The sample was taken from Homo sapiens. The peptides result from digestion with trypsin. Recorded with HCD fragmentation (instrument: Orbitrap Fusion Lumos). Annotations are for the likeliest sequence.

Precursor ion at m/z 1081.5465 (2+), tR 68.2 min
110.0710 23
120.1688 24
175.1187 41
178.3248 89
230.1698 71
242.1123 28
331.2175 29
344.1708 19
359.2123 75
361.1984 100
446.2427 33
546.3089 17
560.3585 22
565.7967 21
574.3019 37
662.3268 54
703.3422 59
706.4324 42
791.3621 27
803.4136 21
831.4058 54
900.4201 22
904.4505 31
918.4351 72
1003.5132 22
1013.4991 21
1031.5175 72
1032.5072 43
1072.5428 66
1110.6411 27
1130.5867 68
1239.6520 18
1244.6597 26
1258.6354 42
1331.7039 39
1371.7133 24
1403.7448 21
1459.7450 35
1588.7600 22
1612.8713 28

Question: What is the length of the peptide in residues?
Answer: Peptide length = 16 residues.

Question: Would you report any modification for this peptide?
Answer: Yes, it is modified: a TMT 6/10/11-plex tag on the N-terminus.

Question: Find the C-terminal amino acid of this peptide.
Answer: It is arginine (R).

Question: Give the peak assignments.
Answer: 175.1187 [y1]; 361.1984 [y2]; 662.3268 [y5]; 791.3621 [y6]; 904.4505 [y7]; 1032.5072 [y8]; 1244.6597 [y10]; 1331.7039 [y11]; 1459.7450 [y12]; 359.2123 [b1]; 446.2427 [b2]; 574.3019 [b3]; 703.3422 [b4]; 831.4058 [b5]; 918.4351 [b6]; 1031.5175 [b7]; 1130.5867 [b8]; 1258.6354 [b9]; 1371.7133 [b10]; 344.1708 [y2-NH3]; 900.4201 [b6-H2O]; 1013.4991 [b7-H2O]; 331.2175 [a1]; 546.3089 [a3]; 1072.5428 [p-H2O²⁺]; 230.1698 [cleaved tag]

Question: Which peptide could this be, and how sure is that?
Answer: [+229.1629]-ESQEQSLVQLEATEWR (confidence 99%)

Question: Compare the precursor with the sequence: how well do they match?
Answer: A theoretical m/z of 1081.5500 puts the error at -3.2 ppm.